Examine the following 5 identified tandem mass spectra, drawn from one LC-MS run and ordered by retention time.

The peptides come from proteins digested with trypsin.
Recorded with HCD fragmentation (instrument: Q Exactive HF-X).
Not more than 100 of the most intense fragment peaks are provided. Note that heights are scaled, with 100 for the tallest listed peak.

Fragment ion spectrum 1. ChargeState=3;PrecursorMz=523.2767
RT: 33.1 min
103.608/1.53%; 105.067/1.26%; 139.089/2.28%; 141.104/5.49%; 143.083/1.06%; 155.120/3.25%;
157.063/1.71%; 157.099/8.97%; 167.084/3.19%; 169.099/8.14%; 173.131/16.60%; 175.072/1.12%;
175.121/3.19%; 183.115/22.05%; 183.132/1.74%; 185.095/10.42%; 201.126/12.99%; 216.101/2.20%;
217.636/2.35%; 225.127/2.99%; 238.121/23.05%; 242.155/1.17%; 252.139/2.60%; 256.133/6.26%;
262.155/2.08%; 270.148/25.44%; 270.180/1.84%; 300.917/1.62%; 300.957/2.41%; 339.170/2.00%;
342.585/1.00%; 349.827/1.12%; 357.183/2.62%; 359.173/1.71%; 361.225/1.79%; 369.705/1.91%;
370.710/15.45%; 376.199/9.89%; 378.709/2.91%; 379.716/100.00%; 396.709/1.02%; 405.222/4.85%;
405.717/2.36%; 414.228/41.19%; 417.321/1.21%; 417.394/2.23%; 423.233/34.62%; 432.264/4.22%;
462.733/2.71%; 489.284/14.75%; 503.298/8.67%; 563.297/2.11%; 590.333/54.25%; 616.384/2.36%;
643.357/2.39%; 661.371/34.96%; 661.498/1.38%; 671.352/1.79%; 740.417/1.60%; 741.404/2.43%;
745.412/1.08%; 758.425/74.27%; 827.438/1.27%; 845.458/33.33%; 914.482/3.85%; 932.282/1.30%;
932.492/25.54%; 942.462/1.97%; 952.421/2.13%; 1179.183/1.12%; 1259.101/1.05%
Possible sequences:
  SQNLHNEEIAASVR (prob. 90%)
Modifications: none
Formula: C64H106N22O24
Bonds covered: 7 of 13
Protein: D-3-phosphoglycerate dehydrogenase (KII88_03670, A0AB35FYQ2)
Residues: 38-51
What each peak is:
175.121 → y1+
216.101 → b2+
361.225 → y3+
432.264 → y4+
503.298 → y5+
563.297 → y10++
616.384 → y6+
952.421 → b8+
Probably co-isolated: LSSPATLNSR, charge 2, m/z 523.29; its peaks: b2+ 201.126, y2+ 262.155, y3+ 376.199, y4+ 489.284, y5+ 590.333, y6+ 661.371, y7+ 758.425, y8+ 845.458, y9+ 932.492

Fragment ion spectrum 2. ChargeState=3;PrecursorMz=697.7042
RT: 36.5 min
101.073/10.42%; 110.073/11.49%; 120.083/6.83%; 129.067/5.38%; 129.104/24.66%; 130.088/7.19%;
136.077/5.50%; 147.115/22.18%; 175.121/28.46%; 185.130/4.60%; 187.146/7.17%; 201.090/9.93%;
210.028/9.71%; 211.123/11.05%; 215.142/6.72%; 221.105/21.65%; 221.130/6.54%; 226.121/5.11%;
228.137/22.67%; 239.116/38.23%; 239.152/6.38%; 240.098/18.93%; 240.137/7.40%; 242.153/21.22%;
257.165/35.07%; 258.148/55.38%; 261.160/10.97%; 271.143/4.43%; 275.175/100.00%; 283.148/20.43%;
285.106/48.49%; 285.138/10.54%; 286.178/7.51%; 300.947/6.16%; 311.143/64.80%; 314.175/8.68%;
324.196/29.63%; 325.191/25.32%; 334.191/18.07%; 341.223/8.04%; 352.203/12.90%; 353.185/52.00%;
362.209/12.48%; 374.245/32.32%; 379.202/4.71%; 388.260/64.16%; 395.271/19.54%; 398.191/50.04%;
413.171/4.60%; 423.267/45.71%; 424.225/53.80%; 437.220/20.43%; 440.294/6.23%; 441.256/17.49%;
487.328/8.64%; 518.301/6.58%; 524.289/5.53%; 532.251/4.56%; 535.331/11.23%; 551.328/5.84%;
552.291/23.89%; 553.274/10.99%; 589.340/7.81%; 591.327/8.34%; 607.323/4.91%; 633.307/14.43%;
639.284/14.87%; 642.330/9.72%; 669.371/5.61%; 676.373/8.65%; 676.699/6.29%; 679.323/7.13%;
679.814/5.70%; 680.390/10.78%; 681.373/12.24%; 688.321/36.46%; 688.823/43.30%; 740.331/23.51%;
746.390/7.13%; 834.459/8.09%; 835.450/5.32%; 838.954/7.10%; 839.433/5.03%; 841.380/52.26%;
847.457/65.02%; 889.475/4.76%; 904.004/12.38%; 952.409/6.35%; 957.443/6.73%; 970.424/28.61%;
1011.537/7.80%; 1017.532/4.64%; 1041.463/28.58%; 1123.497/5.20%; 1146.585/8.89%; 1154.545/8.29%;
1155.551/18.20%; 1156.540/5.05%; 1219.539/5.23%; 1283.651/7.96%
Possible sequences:
  M(ox)HIPTVIHEQNSVAGVTNK (prob. 99%)
Modifications: oxidation on M1
Formula: C89H147N27O29S
Bonds covered: 10 of 18
What each peak is:
101.073 → immonium Q
110.073 → immonium H
129.104 → y1-H2O+
130.088 → y1-NH3+
147.115 → y1+
221.105 → b2-CH4SO+
261.160 → y2+
285.106 → b2+
334.191 → b3-CH4SO+
362.209 → y3+
398.191 → b3+
518.301 → y5+
589.340 → y6+
642.330 → y12++
676.373 → prec-CH4SO+++
838.954 → y16-NH3++
847.457 → y16++
889.475 → y9+
904.004 → y17++
1146.585 → y11+
1283.651 → y12+

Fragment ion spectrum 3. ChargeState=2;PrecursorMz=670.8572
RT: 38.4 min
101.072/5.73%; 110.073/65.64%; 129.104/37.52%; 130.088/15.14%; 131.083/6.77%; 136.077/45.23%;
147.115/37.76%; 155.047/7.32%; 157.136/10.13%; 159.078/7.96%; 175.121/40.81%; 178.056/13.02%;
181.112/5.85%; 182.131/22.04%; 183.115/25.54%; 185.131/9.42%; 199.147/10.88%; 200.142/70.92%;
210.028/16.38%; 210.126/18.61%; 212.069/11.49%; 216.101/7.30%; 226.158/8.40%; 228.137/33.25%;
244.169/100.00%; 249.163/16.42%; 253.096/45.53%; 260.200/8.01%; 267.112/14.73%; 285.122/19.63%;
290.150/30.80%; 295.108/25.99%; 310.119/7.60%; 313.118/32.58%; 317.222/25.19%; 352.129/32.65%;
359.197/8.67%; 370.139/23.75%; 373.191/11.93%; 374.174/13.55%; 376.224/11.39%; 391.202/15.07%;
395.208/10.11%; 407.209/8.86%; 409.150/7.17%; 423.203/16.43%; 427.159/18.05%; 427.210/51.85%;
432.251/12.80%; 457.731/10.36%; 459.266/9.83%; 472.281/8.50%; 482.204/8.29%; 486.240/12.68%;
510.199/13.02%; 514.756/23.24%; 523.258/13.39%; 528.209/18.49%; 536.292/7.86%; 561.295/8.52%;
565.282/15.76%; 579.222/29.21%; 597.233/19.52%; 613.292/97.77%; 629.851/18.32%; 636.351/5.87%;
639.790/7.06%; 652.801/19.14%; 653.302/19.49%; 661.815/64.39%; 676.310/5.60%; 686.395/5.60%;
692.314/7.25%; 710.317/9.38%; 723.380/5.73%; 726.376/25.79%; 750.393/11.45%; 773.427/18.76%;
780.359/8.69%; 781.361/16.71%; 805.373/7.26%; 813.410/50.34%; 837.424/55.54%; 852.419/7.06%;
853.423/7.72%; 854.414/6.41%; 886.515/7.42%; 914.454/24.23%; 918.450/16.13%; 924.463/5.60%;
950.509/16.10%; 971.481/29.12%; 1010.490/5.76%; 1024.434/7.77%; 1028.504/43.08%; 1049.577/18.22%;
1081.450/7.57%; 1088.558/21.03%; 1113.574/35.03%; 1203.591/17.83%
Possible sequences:
  QVYISNIM(ox)TQK (prob. 99%)
Modifications: oxidation on M8
Formula: C58H97N15O19S
Bonds covered: 8 of 10
Protein: Putative gluconeogenesis factor (C122C_0982, A0A9Q3SYB8)
Residues: 218-228
What each peak is:
101.072 → a1+
129.104 → y1-H2O+
130.088 → y1-NH3+
136.077 → immonium Y
147.115 → y1+
200.142 → a2+
210.126 → b2-H2O+
228.137 → b2+
359.197 → y3-NH3+
373.191 → b3-H2O+
374.174 → b3-NH3+
376.224 → y3+
391.202 → b3+
459.266 → y4-CH4SO+
523.258 → y4+
636.351 → y5+
686.395 → y6-CH4SO+
750.393 → y6+
773.427 → y7-CH4SO+
837.424 → y7+
886.515 → y8-CH4SO+
950.509 → y8+
1049.577 → y9-CH4SO+
1113.574 → y9+
Probably co-isolated: HDGILEDEDGIK, charge 2, m/z 670.83; its peaks: b2+ 253.096, y2+ 260.200, b3+ 310.119, y3+ 317.222, b4+ 423.203, y4+ 432.251, b5+ 536.292, y5+ 561.295, b7+ 780.359, y7+ 805.373, y8+ 918.450, b9+ 1024.434, b10+ 1081.450, y10+ 1088.558, y11+ 1203.591

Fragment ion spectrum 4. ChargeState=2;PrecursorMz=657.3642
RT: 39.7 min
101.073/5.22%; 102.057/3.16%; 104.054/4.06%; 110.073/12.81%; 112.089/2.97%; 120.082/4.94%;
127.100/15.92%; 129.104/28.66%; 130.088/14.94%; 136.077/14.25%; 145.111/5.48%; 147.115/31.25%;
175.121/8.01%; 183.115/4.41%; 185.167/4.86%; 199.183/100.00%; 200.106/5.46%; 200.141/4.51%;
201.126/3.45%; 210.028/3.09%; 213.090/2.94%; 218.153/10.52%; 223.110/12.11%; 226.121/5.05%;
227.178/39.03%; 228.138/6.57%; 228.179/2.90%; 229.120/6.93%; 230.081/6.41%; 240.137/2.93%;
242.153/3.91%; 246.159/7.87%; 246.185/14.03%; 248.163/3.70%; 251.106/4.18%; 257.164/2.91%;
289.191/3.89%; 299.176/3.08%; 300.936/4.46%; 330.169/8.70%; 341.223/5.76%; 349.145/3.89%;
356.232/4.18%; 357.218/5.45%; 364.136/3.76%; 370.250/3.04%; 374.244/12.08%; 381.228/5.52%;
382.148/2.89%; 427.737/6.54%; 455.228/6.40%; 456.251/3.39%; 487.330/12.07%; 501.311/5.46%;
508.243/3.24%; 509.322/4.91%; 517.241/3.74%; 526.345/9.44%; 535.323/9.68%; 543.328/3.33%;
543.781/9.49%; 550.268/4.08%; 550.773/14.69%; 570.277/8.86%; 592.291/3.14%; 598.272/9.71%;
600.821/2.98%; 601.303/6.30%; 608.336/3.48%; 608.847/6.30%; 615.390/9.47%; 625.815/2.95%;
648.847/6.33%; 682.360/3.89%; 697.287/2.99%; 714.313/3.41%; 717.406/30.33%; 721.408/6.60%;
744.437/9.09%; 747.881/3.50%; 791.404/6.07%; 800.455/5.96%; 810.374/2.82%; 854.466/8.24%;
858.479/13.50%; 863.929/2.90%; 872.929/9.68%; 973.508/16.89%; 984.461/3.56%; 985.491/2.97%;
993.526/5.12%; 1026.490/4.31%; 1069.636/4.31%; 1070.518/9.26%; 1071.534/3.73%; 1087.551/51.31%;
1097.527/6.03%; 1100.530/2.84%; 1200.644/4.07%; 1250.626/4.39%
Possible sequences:
  LLNDNEQLQVK (prob. 99%)
Modifications: none
Formula: C56H96N16O20
Bonds covered: 10 of 10
Protein: DivIVA domain-containing protein (KII88_03750, A0AB35FY91)
Residues: 47-57
What each peak is:
101.073 → immonium Q
102.057 → immonium E
129.104 → y1-H2O+
130.088 → y1-NH3+
147.115 → y1+
199.183 → a2+
200.141 → internal LN-CO
227.178 → b2+
228.138 → internal LN
228.179 → b2+ 13C
230.081 → internal ND
242.153 → internal QL
246.185 → y2+
341.223 → b3+
356.232 → y3-H2O+
357.218 → y3-NH3+
374.244 → y3+
456.251 → b4+
487.330 → y4+
600.821 → y10++
615.390 → y5+
648.847 → prec-NH3++
744.437 → y6+
810.374 → b7-NH3+
858.479 → y7+
973.508 → y8+
1070.518 → y9-NH3+
1087.551 → y9+
1200.644 → y10+
Probably co-isolated: LDTMHPSMLAAK, charge 2, m/z 657.84; its peaks: y2+ 218.153, b2+ 229.120, y3+ 289.191, b3+ 330.169, b5+ 598.272, y7+ 717.406, y8+ 854.466, b9+ 1026.490, b10+ 1097.527

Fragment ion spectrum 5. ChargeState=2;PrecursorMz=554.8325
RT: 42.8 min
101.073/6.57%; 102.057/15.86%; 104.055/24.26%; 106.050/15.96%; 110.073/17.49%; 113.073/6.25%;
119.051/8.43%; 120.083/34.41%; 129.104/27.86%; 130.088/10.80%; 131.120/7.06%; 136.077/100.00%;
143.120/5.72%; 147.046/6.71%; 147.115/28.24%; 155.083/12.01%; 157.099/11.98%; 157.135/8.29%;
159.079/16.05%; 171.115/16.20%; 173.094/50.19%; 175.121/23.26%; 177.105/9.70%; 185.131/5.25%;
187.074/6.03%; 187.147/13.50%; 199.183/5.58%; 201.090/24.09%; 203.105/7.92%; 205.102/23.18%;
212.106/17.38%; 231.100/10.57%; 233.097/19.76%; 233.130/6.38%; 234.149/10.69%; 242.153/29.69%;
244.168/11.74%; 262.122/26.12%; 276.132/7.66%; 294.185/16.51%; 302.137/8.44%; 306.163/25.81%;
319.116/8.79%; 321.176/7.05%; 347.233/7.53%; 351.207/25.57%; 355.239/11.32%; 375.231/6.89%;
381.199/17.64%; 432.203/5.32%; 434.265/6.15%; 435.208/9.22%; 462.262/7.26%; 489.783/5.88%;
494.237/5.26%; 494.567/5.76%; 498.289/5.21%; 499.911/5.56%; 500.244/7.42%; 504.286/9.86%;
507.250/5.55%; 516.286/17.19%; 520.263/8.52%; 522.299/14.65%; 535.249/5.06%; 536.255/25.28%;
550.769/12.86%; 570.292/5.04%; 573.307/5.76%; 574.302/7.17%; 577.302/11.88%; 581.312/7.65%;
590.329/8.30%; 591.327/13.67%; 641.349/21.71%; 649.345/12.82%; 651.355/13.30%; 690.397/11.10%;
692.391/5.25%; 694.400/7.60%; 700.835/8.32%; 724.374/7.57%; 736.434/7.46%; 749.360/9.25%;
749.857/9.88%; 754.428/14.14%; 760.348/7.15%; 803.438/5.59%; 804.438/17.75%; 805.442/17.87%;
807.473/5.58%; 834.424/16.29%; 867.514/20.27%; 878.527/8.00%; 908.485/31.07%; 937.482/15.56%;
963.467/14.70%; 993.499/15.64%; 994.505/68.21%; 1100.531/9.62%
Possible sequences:
  LQLIHSLER (prob. 90%)
Modifications: none
Formula: C49H85N15O14
Bonds covered: 6 of 8
What each peak is:
101.073 → immonium Q
102.057 → immonium E
110.073 → immonium H
175.121 → y1+
242.153 → b2+
321.176 → y5++
355.239 → b3+
434.265 → y7++
489.783 → y8-NH3++
498.289 → y8++
504.286 → y4+
641.349 → y5+
754.428 → y6+
867.514 → y7+
Probably co-isolated: TEALLYTAAR, charge 2, m/z 554.81; its peaks: b2+ 231.100, b3+ 302.137, y5+ 581.312, y6+ 694.400, y8+ 878.527